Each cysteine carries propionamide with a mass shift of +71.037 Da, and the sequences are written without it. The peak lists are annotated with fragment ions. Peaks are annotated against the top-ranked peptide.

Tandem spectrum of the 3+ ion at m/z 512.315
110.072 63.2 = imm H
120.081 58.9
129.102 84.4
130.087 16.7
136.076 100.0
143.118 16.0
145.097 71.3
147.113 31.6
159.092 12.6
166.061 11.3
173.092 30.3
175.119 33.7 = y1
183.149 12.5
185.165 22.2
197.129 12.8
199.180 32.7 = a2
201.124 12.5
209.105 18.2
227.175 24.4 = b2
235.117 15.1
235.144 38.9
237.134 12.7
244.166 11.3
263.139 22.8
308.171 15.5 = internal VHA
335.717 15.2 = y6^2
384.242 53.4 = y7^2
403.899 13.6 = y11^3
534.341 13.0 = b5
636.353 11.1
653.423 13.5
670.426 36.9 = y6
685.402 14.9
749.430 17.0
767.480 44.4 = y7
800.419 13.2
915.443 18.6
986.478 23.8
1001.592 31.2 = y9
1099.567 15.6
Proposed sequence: ILVHAPHPPLSVVR [highly likely]
Mods: none
Formula: C72H119N21O16
Explained intensity: 34%
Bond coverage: 6 of 13
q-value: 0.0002
Observed mass: 1533.923 Da
Order not shown by the fragments: H4-A5, P6-H7, P9-V13

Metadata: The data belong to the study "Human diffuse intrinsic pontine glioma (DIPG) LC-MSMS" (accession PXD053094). Sample from Homo sapiens. Conditions of this sample: material: anti-Flag immunoprecipitate from whole-cell lysate; extract: Flag affinity pull-down, SDS-PAGE gel bands. The protein sample was treated with trypsin for digestion. Setup: Q Exactive HF, HCD.